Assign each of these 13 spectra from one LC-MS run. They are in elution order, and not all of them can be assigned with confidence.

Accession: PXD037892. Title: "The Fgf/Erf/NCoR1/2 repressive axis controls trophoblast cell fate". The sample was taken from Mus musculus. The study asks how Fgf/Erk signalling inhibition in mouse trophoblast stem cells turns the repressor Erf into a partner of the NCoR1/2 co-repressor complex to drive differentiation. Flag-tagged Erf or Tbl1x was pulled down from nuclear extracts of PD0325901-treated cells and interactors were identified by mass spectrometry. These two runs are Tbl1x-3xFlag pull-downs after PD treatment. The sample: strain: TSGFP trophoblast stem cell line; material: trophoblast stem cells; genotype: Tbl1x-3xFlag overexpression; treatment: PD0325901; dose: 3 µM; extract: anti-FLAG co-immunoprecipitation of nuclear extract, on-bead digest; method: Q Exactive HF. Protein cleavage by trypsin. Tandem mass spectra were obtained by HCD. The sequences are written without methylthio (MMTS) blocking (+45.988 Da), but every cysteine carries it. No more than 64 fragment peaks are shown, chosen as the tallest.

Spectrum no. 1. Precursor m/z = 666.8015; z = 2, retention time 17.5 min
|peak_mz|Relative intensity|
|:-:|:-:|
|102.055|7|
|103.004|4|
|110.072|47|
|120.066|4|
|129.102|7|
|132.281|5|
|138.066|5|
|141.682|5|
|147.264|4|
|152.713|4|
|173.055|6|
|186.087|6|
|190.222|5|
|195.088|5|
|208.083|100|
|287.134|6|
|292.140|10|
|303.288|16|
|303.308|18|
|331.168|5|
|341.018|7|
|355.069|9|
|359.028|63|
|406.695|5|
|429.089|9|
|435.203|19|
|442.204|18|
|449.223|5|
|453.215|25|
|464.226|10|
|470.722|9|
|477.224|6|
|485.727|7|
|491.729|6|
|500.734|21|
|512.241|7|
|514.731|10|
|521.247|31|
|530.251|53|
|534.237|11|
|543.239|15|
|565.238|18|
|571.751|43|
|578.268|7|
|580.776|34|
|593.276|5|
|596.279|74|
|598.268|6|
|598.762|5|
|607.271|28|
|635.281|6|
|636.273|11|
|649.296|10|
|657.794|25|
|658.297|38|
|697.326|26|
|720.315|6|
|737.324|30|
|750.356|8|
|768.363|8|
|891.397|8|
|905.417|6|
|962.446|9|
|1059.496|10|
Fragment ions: 102.055 y1-H2O; 110.072 imm. H; 120.066 y1; 173.055 b2; 186.087 int. GGA; 195.088 int. GH; 287.134 y4-H2O; 292.140 int. PGH; 442.204 y5; 453.215 y10++; 464.226 int. PGHAT; 477.224 int. PGHGGA; 514.731 b11++; 521.247 y12-H2O++; 530.251 y12++; 534.237 b12-H2O++; 543.239 b12++; 565.238 b6; 571.751 b13++; 578.268 y7-H2O; 580.776 y13++; 596.279 y7; 598.268 b14-H2O++; 607.271 b14++; 636.273 b7; 657.794 precursor-H2O++; 658.297 precursor-H2O++ 13C; 697.326 y8; 737.324 b8; 750.356 y9-H2O; 768.363 y9; 891.397 b10; 905.417 y10; 962.446 y11; 1059.496 y12
Proposed peptides:
- GDTPGHATPGHGGAT [very strong]
Monoisotopic mass: 1331.5854 Da | Error: +2.3 ppm

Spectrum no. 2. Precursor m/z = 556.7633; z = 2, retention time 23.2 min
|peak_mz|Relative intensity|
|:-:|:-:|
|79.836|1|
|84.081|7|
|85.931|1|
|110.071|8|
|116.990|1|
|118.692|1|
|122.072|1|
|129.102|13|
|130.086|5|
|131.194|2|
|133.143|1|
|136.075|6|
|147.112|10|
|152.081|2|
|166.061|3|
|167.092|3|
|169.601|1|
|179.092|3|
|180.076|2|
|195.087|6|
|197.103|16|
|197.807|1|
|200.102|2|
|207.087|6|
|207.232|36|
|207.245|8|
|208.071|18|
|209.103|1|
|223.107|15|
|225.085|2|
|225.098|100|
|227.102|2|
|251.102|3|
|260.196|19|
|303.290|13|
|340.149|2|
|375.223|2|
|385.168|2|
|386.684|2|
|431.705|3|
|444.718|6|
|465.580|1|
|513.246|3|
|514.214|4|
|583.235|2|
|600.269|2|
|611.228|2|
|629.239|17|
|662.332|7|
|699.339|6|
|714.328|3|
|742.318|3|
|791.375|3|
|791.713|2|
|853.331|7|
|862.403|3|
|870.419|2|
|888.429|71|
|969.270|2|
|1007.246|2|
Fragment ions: 84.081 imm. K-NH3; 110.071 imm. H; 129.102 y1-H2O; 130.086 y1-NH3; 147.112 y1; 197.103 a2; 207.087 b2-H2O; 225.098 b2; 227.102 int. PE; 260.196 y2; 375.223 y3; 385.168 int. PESA; 444.718 y8++; 513.246 y9++; 514.214 int. PESAE; 629.239 int. PESAED; 662.332 y6; 791.375 y7; 853.331 b8; 870.419 y8-H2O; 888.429 y8
Proposed peptides:
- SHPESAEDLK [very strong]
Monoisotopic mass: 1111.5146 Da | Error: -2.3 ppm

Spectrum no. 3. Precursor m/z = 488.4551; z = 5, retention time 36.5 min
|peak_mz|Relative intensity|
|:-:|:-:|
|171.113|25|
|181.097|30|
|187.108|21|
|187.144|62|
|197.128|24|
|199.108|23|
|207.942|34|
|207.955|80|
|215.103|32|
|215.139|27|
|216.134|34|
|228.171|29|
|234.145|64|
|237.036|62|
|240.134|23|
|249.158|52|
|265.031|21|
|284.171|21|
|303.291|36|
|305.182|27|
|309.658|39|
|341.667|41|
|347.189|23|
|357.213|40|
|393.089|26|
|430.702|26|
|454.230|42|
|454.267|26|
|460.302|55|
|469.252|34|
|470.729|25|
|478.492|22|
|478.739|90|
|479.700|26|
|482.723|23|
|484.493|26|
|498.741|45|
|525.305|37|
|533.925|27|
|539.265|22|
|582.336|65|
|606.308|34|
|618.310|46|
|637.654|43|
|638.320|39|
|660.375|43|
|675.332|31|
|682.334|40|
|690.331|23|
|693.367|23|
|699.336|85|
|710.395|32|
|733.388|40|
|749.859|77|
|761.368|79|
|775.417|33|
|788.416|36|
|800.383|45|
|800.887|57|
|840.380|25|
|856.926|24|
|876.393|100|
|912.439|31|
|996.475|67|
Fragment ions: 216.134 y2-H2O; 228.171 b2; 234.145 y2; 309.658 y6++; 357.213 b3; 454.267 b4; 498.741 y10++; 525.305 b5; 533.925 y16+++; 606.308 y12++; 618.310 y6; 637.654 y19+++; 675.332 y7; 690.331 y14-H2O++; 699.336 y14++; 749.859 y15++; 800.383 y16++; 800.887 y16++ 13C; 856.926 y17++; 996.475 y10
Proposed peptides:
- VKEPAPTLTTGESKPHSGPGTESK via the M+3 peak [very strong]
Monoisotopic mass: 2434.2340 Da

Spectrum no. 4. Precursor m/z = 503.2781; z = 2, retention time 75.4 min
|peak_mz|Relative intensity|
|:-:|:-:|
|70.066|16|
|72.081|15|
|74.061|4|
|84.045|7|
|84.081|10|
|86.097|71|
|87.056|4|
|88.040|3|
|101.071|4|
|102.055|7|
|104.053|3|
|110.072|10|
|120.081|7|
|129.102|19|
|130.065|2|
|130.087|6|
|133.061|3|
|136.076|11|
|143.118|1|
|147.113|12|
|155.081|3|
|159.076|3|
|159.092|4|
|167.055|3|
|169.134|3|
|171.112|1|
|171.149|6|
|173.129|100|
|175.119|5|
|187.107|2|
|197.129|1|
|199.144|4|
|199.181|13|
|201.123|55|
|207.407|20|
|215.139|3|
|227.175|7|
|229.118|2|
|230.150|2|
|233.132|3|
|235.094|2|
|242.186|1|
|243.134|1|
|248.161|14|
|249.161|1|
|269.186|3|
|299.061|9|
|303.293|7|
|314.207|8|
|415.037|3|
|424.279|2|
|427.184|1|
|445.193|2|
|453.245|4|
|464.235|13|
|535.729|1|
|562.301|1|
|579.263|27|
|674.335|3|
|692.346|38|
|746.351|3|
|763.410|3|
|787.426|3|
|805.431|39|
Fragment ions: 74.061 imm. T; 84.045 imm. E-H2O; 84.081 imm. K-NH3; 86.097 imm. L/I; 88.040 imm. D; 102.055 imm. E; 129.102 y1-H2O; 130.087 y1-NH3; 147.113 y1; 173.129 a2; 199.181 int. LL-CO; 201.123 b2; 227.175 int. LL; 229.118 int. LD; 230.150 y2-H2O; 248.161 y2; 314.207 b3; 445.193 int. LDSE; 464.235 y4; 579.263 y5; 674.335 y6-H2O; 692.346 y6; 787.426 y7-H2O; 805.431 y7
Proposed peptides:
- SLLLDSETK [very strong]
Monoisotopic mass: 1004.5390 Da | Error: +2.6 ppm

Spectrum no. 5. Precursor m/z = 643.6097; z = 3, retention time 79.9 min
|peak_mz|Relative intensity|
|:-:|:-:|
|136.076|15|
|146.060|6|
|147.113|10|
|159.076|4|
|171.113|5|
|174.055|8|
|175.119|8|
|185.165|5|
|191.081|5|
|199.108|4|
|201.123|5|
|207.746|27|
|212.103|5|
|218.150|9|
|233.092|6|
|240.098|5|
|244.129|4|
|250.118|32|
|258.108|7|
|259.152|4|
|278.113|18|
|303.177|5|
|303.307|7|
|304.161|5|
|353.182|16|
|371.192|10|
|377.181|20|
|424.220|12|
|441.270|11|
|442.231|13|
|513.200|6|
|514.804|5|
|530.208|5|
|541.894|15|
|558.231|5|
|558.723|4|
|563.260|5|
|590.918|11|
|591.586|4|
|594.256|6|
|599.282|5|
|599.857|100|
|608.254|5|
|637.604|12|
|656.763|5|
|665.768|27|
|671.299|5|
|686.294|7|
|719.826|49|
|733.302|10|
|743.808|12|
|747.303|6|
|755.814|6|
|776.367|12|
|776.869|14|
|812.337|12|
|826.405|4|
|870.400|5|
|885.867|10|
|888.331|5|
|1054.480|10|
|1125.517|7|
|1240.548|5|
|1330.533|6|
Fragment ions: 136.076 imm. Y; 147.113 y1; 159.076 b2; 201.123 y2-NH3; 218.150 y2; 530.208 b9++; 541.894 y13+++; 558.231 b5; 558.723 b10++; 590.918 y14+++; 599.282 y4; 608.254 b11++; 637.604 precursor-H2O+++; 656.763 b12-H2O++; 665.768 b12++; 686.294 y11++; 743.808 y12++; 747.303 b13++; 812.337 y13++; 870.400 y7; 885.867 y14++; 1330.533 b12
Proposed peptides:
- GTFHDDRDDGVDYW(+31.99)AK [strong]
Monoisotopic mass: 1927.7973 Da | Error: +5.2 ppm

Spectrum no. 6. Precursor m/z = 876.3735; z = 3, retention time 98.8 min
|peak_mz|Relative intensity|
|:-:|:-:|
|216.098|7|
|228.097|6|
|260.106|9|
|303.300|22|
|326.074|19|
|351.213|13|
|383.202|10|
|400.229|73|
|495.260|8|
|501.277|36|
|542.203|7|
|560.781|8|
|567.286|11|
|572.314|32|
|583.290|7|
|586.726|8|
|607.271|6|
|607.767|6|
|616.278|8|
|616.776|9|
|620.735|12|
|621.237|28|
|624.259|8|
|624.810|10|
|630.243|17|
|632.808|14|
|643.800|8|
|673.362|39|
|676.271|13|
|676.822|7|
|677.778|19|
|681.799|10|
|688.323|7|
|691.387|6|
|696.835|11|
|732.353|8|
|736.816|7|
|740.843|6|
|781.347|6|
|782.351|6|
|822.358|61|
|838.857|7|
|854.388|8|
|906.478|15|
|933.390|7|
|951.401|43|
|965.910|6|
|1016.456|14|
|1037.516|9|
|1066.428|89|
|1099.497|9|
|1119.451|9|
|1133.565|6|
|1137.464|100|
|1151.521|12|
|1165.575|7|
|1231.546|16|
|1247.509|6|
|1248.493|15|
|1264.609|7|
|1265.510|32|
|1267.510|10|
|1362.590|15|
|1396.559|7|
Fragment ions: 216.098 int. TN; 228.097 b3-H3PO4; 260.106 int. MQ; 326.074 b3; 351.213 int. PPR; 383.202 y3-NH3; 400.229 y3; 501.277 y4; 567.286 b12-H3PO4++; 572.314 y5; 607.271 b12-H2O++; 607.767 b12-NH3++; 616.278 b12++; 616.776 b12++ 13C; 624.259 y11-H2O++; 632.808 b13-H3PO4++; 673.362 y6; 681.799 b13++; 696.835 b14-H3PO4++; 732.353 b15-H3PO4++; 736.816 b14-H2O++; 781.347 b15++; 822.358 y7; 838.857 b16++; 854.388 b17-H3PO4++; 933.390 y8-H2O; 951.401 y8; 1016.456 b10; 1066.428 y9; 1099.497 b11-H2O; 1119.451 y10-H2O; 1133.565 b12-H3PO4; 1137.464 y10; 1151.521 y21++; 1231.546 b12; 1247.509 y11-H2O; 1248.493 y11-NH3; 1264.609 b13-H3PO4; 1362.590 b13; 1396.559 y12
Proposed peptides:
- SGT(+79.97)PPRPGSVTNMQADECTATPQR [moderate]
- S(+79.97)GTPPRPGSVTNMQADECTATPQR [very weak]
The site of the modification is ambiguous.

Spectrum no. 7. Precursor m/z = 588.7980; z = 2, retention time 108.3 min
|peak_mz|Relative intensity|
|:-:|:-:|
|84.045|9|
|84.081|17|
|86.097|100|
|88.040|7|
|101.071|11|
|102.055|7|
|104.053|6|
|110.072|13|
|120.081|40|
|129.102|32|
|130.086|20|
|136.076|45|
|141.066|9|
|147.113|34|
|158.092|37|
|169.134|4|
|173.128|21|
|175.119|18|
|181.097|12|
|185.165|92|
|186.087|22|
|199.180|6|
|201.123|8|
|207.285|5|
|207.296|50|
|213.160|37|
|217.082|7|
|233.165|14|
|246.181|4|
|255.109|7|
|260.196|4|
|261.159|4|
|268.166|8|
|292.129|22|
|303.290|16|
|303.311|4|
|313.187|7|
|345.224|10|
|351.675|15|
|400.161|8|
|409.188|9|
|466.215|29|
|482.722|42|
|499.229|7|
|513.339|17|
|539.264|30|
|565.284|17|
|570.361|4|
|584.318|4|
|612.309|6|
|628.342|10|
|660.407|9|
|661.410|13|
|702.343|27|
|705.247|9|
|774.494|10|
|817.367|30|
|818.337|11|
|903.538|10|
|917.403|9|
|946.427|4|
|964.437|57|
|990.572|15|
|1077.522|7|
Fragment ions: 84.081 imm. K-NH3; 86.097 imm. L/I; 88.040 imm. D; 110.072 imm. H; 120.081 imm. F; 129.102 y1-H2O; 130.086 y1-NH3; 147.113 y1; 185.165 a2; 213.160 b2; 233.165 int. LF-CO; 260.196 y2; 261.159 int. LF; 351.675 y6++; 400.161 int. FDH; 466.215 y4; 482.722 y8++; 499.229 int. FDHV; 539.264 y9++; 565.284 y5; 584.318 a5; 612.309 b5; 702.343 y6; 817.367 y7; 917.403 b8; 946.427 y8-H2O; 964.437 y8; 1077.522 y9
Proposed peptides:
- VLFDHVGCLK [very strong]
Monoisotopic mass: 1175.5831 Da | Error: -1.4 ppm

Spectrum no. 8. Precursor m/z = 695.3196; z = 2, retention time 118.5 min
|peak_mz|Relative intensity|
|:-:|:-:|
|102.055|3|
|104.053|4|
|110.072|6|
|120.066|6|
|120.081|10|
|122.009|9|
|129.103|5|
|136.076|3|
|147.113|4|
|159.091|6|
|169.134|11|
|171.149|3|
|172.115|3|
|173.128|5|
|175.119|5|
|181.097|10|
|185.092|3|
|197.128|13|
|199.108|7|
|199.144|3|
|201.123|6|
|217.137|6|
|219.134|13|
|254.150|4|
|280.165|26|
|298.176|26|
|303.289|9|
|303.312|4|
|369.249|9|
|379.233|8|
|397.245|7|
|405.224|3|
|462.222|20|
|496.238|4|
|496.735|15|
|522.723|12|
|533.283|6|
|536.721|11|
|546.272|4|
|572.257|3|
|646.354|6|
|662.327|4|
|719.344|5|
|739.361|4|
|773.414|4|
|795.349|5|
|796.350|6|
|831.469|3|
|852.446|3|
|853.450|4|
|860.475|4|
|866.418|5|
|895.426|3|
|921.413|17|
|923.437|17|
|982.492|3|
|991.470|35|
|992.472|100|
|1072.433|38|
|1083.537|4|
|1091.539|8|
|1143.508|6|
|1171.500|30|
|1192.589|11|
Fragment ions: 102.055 y1-H2O; 110.072 imm. H; 120.066 y1; 120.081 imm. F; 201.123 y2-H2O; 219.134 y2; 405.224 b4; 462.222 b9++; 533.283 b5; 536.721 b10++; 662.327 b6; 719.344 b7; 866.418 b8; 923.437 b9; 1072.433 b10; 1143.508 a11; 1171.500 b11
Proposed peptides:
- PGHLQEGFGCVVT [very strong]
Monoisotopic mass: 1388.6217 Da | Error: +2.1 ppm

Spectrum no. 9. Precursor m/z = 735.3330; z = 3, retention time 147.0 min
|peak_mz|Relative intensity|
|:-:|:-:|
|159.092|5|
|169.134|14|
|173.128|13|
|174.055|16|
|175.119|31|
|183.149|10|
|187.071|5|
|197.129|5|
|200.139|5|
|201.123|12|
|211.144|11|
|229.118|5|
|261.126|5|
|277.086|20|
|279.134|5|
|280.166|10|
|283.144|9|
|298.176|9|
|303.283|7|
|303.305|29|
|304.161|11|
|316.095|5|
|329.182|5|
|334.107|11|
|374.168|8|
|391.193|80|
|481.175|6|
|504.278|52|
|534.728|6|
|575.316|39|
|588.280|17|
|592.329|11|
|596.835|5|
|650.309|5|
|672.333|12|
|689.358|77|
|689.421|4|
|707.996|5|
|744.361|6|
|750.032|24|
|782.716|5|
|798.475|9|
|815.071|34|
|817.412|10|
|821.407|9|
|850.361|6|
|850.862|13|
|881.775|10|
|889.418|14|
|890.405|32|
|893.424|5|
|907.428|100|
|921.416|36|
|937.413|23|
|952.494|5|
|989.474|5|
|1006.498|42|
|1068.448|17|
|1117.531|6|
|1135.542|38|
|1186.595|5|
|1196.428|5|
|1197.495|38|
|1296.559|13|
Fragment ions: 175.119 y1; 534.728 b8++; 989.474 y8-NH3; 1006.498 y8; 1068.448 b8; 1117.531 y9-H2O; 1135.542 y9; 1197.495 b9
Proposed peptides:
- MM(+15.99)QFEKEQEPCKMVNLR via the M+1 peak [very weak]
- M(+15.99)MQFEKEQEPCKMVNLR via the M+1 peak [very weak]
The site of the modification is ambiguous.

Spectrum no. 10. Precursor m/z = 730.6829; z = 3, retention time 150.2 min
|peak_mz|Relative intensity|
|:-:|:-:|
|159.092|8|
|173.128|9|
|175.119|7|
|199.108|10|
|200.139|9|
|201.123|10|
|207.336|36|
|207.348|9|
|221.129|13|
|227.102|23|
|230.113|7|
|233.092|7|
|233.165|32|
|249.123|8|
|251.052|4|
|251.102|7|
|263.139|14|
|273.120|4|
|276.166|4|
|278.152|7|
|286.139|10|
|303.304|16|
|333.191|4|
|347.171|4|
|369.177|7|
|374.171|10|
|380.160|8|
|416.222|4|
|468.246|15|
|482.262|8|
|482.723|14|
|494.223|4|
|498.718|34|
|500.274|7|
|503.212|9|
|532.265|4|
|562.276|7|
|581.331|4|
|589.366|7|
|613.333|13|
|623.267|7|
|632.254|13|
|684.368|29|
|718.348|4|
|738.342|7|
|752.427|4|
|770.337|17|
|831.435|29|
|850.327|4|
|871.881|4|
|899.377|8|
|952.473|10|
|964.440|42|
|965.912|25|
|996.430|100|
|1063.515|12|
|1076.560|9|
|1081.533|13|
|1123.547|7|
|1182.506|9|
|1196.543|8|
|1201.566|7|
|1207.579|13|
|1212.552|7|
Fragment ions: 159.092 imm. W; 347.171 y2-H2O; 374.171 int. PEF; 416.222 b7++; 494.223 y3; 498.718 y7++; 503.212 int. PEFE; 532.265 b9-H2O++; 613.333 b5; 623.267 y4; 632.254 int. PEFEE; 684.368 b6; 770.337 y5; 831.435 b7; 850.327 int. PEFEEW(+31.99); 899.377 y6; 996.430 y7; 1063.515 b9-H2O; 1081.533 b9; 1196.543 y9
Proposed peptides:
- NKQEIAFYSLPEFEEW(+31.99)K [moderate]

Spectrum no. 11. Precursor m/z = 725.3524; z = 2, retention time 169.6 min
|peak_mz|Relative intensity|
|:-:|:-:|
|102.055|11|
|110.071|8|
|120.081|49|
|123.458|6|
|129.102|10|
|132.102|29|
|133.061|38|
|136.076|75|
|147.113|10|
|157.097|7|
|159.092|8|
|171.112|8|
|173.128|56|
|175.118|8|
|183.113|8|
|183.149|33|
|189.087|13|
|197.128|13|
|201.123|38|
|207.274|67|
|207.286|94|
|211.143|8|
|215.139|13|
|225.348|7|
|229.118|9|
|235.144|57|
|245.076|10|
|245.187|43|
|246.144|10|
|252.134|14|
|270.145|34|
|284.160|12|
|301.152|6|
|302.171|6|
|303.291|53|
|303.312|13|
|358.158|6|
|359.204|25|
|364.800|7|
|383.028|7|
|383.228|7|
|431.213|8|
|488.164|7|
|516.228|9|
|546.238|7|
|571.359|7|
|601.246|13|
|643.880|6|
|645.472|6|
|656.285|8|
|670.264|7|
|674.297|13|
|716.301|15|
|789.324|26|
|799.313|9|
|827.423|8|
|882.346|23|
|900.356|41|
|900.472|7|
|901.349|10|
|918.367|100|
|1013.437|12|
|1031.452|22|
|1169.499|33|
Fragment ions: 102.055 imm. E; 132.102 y1; 189.087 b2; 245.187 y2; 284.160 b3-H2O; 302.171 b3; 358.158 int. IED; 431.213 b4; 488.164 int. EDQD; 546.238 b5; 656.285 b6-H2O; 674.297 b6; 789.324 b7; 900.356 b8-H2O; 901.349 b8-NH3; 918.367 b8; 1013.437 b9-H2O; 1031.452 b9
Proposed peptides:
- TSIEDQDELSSLL [very strong]
Monoisotopic mass: 1448.6882 Da | Error: +1.4 ppm

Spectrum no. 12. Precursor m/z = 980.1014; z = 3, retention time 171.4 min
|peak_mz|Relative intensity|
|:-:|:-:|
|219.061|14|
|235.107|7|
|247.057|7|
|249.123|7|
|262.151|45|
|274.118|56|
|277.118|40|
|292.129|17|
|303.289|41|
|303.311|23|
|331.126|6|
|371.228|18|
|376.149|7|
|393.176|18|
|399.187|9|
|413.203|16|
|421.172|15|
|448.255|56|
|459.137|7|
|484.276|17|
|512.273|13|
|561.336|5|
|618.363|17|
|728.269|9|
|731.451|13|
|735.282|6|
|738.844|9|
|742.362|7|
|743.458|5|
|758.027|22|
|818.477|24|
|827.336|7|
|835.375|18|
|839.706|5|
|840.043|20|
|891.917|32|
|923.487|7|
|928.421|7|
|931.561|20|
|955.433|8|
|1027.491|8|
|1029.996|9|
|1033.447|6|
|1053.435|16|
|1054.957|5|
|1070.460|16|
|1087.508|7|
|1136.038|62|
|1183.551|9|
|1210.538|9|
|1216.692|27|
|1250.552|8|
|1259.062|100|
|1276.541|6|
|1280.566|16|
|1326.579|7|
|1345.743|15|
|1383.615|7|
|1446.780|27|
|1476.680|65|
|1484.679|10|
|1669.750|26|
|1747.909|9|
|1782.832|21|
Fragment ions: 219.061 int. PC-CO; 235.107 int. SF; 247.057 int. PC; 249.123 int. FE-CO; 262.151 y2; 274.118 b3-H2O; 277.118 int. FE; 292.129 b3; 376.149 int. PDY; 393.176 a4; 421.172 b4; 459.137 int. PCPD; 728.269 y6; 735.282 int. PCPDYI; 827.336 y7; 835.375 y15++; 891.917 y16++; 955.433 y8; 1029.996 y18++; 1053.435 y9-NH3; 1070.460 y9; 1087.508 y19++; 1136.038 y20++; 1183.551 y10; 1210.538 y21++; 1250.552 y22-NH3++; 1259.062 y22++; 1383.615 y12; 1484.679 y13; 1669.750 y15; 1782.832 y16
Proposed peptides:
- GSFEPCPDYILGQTAEIDKVTCTDSR via the M+1 peak [very strong]
Monoisotopic mass: 2936.2701 Da

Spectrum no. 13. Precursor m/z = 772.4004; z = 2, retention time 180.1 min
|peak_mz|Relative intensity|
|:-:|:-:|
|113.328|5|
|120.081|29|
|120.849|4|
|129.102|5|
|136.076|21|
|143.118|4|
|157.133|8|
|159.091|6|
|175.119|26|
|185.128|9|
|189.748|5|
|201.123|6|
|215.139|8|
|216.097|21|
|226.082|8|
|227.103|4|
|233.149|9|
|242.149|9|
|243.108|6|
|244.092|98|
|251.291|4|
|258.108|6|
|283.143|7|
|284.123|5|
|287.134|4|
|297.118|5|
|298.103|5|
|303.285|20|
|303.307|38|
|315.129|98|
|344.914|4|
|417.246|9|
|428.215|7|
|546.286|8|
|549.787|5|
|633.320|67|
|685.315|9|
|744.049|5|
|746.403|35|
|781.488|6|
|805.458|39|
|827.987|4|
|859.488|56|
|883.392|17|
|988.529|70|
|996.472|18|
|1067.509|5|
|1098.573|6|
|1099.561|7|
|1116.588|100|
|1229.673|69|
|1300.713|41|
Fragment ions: 157.133 int. AL-CO; 175.119 y1; 185.128 int. AL; 201.123 int. IS; 216.097 a2; 226.082 b2-H2O; 242.149 int. LQ; 244.092 b2; 258.108 int. QE; 287.134 a3; 297.118 b3-H2O; 298.103 b3-NH3; 315.129 b3; 417.246 y3; 428.215 b4; 546.286 y4; 549.787 y9-H2O++; 633.320 y5; 685.315 b6; 746.403 y6; 859.488 y7; 988.529 y8; 1098.573 y9-H2O; 1099.561 y9-NH3; 1116.588 y9; 1229.673 y10; 1300.713 y11
Proposed peptides:
- N(+0.98)QALQELISELER [moderate]
- NQ(+0.98)ALQELISELER [very weak]
The site of the modification is ambiguous.